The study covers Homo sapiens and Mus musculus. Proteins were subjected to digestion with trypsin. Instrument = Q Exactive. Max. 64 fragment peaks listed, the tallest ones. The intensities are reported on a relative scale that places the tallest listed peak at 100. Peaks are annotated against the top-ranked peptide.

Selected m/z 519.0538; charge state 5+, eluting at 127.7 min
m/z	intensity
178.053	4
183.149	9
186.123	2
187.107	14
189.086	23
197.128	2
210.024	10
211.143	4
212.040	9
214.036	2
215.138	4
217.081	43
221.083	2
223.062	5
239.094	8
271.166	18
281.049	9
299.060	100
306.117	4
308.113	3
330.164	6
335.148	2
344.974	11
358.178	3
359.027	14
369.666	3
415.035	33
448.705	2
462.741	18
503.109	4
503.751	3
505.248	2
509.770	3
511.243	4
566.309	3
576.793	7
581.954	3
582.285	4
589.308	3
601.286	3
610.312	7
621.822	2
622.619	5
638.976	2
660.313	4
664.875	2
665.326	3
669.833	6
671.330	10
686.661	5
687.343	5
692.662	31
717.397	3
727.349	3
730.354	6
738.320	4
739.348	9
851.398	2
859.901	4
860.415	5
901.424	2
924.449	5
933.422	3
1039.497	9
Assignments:
y2: 335.148
y4: 610.312
y5: 739.348
y7^2: 462.741
y8: 1039.497
y9^2: 576.793
y10^2: 669.833
y11^2: 727.349
y13^2: 859.901
y14^2: 933.422
y14^3: 622.619
y15^3: 660.313
y16^3: 692.662
y17^3: 730.354
b2: 187.107
y8-H2O^2: 511.243
y13-NH3^2: 851.398
y14-CH4SO^2: 901.424
internal-SEL: 330.164
internal-PIM[Oxidation]: 358.178
internal-PIM[Oxidation]HQD: 738.320
Sequence: SVSELPIM[Oxidation]HQDWLN[Deamidated]GKEFKC[Carbamidomethyl]R
Assignment confidence: fairly confident
Alternative assignments: none
Error: +0.7 ppm
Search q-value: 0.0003
Order taken from the database: S1-V2, S3-E4, H9-Q10, G15-K16, F18-K19, C20-R21